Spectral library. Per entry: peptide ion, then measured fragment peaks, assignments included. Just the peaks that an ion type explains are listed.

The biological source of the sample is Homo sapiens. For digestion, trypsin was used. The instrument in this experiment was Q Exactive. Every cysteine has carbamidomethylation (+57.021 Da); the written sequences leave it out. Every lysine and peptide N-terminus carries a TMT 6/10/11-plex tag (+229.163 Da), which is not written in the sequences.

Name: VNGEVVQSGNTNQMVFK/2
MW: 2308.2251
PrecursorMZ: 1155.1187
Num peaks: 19
216.10 6 internal QS
230.17 100 cleaved tag
301.11 7 internal NGE
301.24 17 a1
329.24 19 b1
376.28 24 y1
415.29 5 a2
443.28 17 b2
500.31 7 b3
523.34 25 y2
601.35 25 a4
622.41 11 y3
629.35 69 b4
700.42 15 a5
728.41 41 b5
753.45 9 y4
827.48 19 b6
927.55 5 a7
955.54 10 b7
Estimated confidence: secure

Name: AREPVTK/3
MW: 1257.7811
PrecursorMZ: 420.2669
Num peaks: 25
102.06 12 imm. E
112.09 8 imm. R-NH3
230.17 100 cleaved tag
273.21 9 a1
285.17 10 b3-NH3++
301.21 20 b1
342.21 7 b4++
376.28 47 y1
391.74 5 b5++
393.23 10 y5-NH3++
440.28 41 b2-NH3
457.31 34 b2
459.31 4 y2-H2O
477.32 87 y2
558.36 56 a3
569.32 99 b3-NH3
576.39 18 y3
586.35 10 b3
666.38 9 b4-NH3
673.44 36 y4
754.48 29 a5
765.44 7 b5-NH3
782.47 4 b5
784.47 3 y5-H2O
802.49 5 y5
Estimated confidence: secure

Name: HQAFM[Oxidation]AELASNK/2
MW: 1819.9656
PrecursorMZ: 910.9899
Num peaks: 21
230.17 100 cleaved tag
339.23 20 a1
367.23 34 b1
376.28 11 y1
467.29 9 a2
490.32 11 y2
495.29 31 b2
538.33 6 a3
566.33 22 b3
577.35 13 y3
648.39 10 y4
685.40 20 a4
713.39 9 b4
761.47 8 y5
796.43 6 b5-CH4SO
867.47 4 b6-CH4SO
890.52 5 y6
996.51 7 b7-CH4SO
1044.59 6 y8-CH4SO
1109.60 2 b8-CH4SO
1191.66 2 y9-CH4SO
Estimated confidence: secure

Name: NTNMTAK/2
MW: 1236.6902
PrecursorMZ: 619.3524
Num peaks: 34
104.05 1 imm. M
216.10 6 internal TN
230.17 100 cleaved tag
246.09 2 internal NM
316.22 16 a1
344.21 34 b1
347.14 2 internal TNM
376.28 32 y1
417.27 14 a2
427.25 3 b2-H2O
445.26 17 b2
447.31 24 y2
530.35 2 y3-H2O
531.31 9 a3
541.29 4 b3-H2O
548.36 23 y3
559.30 38 b3
610.34 3 prec-H2O++
610.84 9 prec-NH3++
662.35 15 a4
673.32 2 b4-NH3
679.40 15 y4
690.34 22 b4
763.40 10 a5
773.38 4 b5-H2O
776.41 3 y5-NH3
791.39 21 b5
793.44 11 y5
834.43 3 a6
844.42 2 b6-H2O
862.43 9 b6
876.48 1 y6-H2O
877.46 1 y6-NH3
894.49 12 y6
Estimated confidence: secure

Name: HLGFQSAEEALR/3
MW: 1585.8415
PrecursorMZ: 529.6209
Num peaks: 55
101.07 17 imm. Q
102.05 6 imm. E
110.07 3 imm. H
112.09 2 imm. R-NH3
120.08 66 imm. F
158.09 8 y1-NH3
173.09 4 internal AE-CO
175.12 38 y1
177.10 10 internal GF-CO
184.12 4 b1++
198.09 4 internal QS-H2O
201.09 9 internal AE
205.10 3 internal GF
216.10 1 internal QS
230.17 25 cleaved tag
241.08 3 internal EE-H2O
259.09 4 internal EE
270.11 3 internal SAE-H2O
271.18 13 y2-NH3
276.13 3 internal FQ
288.12 3 internal SAE
288.20 5 y2
312.12 4 internal AEE-H2O
330.13 7 internal AEE
339.23 23 a1
359.24 19 y3
367.23 85 b1
379.20 1 y7-H2O++
398.22 1 b5-NH3++
401.17 3 internal AEEA
417.16 3 internal SAEE
450.25 2 b6++
452.32 4 a2
470.27 4 y4-H2O
476.76 1 b7-H2O++
480.31 32 b2
488.28 26 y4
537.34 100 b3
599.32 9 y5-H2O
617.33 27 y5
656.41 47 a4
670.35 1 y6-H2O
684.40 30 b4
688.36 26 y6
757.38 5 y7-H2O
775.39 61 y7
784.47 1 a5
812.46 9 b5
881.48 8 b6-H2O
885.44 7 y8-H2O
886.43 27 y8-NH3
903.45 11 y8
1050.52 2 y9
1090.51 2 y10-NH3
1107.54 2 y10
Estimated confidence: secure

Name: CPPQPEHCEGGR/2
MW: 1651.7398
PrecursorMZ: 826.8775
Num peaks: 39
101.07 6 imm. Q
110.07 26 imm. H
112.09 4 imm. R-NH3
158.09 6 y1-NH3
175.12 15 y1
230.17 94 cleaved tag
289.16 22 y3
323.17 19 internal PPQ
347.10 4 internal CEG
358.15 4 y6++
362.21 100 a1
364.16 8 internal PEH
390.20 60 b1
409.13 3 internal EHC-H2O
418.21 5 y4
427.14 6 internal EHC
459.26 5 a2
471.19 3 y8++
487.25 7 b2
524.19 6 internal PEHC
549.27 9 internal PPQPE
561.21 6 y5-NH3
578.23 9 y5
589.27 4 internal PQPEH
653.23 7 internal PEHCE
684.37 6 a4
686.33 5 internal PPQPEH
698.27 5 y6-NH3
712.36 11 b4
715.29 23 y6
844.33 4 y7
924.37 9 y8-NH3
938.46 7 b6
941.39 31 y8
1051.44 4 y9-H2O
1052.43 5 y9-NH3
1166.50 13 y10
1246.53 9 y11-NH3
1263.55 14 y11
Estimated confidence: secure